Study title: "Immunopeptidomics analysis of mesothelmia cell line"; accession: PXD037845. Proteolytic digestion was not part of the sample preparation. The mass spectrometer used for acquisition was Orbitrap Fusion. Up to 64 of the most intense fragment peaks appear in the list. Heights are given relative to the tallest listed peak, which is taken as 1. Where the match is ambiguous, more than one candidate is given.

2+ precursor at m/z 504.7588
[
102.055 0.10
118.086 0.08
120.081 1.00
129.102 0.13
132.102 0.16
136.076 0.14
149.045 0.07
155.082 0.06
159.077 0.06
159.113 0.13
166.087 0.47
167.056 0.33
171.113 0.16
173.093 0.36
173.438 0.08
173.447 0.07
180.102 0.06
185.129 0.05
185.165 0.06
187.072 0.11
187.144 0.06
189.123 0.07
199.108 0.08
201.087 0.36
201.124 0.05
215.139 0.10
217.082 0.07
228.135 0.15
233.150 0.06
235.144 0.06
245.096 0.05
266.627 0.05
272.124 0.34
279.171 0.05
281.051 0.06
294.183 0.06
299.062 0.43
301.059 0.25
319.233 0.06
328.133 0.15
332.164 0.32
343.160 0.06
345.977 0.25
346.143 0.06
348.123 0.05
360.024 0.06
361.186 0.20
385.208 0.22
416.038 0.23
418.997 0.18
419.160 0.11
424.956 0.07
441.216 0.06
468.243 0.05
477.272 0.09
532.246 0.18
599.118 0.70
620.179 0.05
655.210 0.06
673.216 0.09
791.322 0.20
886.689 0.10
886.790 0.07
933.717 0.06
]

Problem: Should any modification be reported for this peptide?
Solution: Yes, the peptide is modified: oxidation on M5.

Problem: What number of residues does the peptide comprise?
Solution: A total of 9 residues.

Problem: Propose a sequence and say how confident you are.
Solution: AEAIM[Oxidation]PTIF
Confidence: 99%
Not ruled out: none

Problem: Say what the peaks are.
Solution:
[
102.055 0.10 imm E
118.086 0.08 unassigned
120.081 1.00 imm F
129.102 0.13 unassigned
132.102 0.16 unassigned
136.076 0.14 unassigned
149.045 0.07 unassigned
155.082 0.06 unassigned
159.077 0.06 unassigned
159.113 0.13 unassigned
166.087 0.47 y1
167.056 0.33 unassigned
171.113 0.16 unassigned
173.093 0.36 a2
173.438 0.08 unassigned
173.447 0.07 unassigned
180.102 0.06 unassigned
185.129 0.05 unassigned
185.165 0.06 unassigned
187.072 0.11 unassigned
187.144 0.06 unassigned
189.123 0.07 unassigned
199.108 0.08 unassigned
201.087 0.36 b2
201.124 0.05 unassigned
215.139 0.10 unassigned
217.082 0.07 unassigned
228.135 0.15 unassigned
233.150 0.06 unassigned
235.144 0.06 unassigned
245.096 0.05 unassigned
266.627 0.05 unassigned
272.124 0.34 b3
279.171 0.05 y2
281.051 0.06 unassigned
294.183 0.06 unassigned
299.062 0.43 unassigned
301.059 0.25 unassigned
319.233 0.06 unassigned
328.133 0.15 internal M[Oxidation]PT-H2O
332.164 0.32 internal AIM[Oxidation]
343.160 0.06 unassigned
345.977 0.25 unassigned
346.143 0.06 internal M[Oxidation]PT
348.123 0.05 unassigned
360.024 0.06 unassigned
361.186 0.20 unassigned
385.208 0.22 b4
416.038 0.23 unassigned
418.997 0.18 unassigned
419.160 0.11 unassigned
424.956 0.07 unassigned
441.216 0.06 unassigned
468.243 0.05 b5-CH4SO
477.272 0.09 y4
532.246 0.18 b5
599.118 0.70 unassigned
620.179 0.05 unassigned
655.210 0.06 unassigned
673.216 0.09 unassigned
791.322 0.20 unassigned
886.689 0.10 unassigned
886.790 0.07 unassigned
933.717 0.06 unassigned
]

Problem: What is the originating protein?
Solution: CLIP-associating protein 1 (CLASP1, Q7Z460), residues 407 to 415.

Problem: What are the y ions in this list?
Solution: y1, y2 and y4.

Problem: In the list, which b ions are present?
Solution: b2, b3, b4 and b5.

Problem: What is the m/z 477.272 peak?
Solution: mz=477.272; ion=y4; description=the last 4 residues (PTIF), charge 1+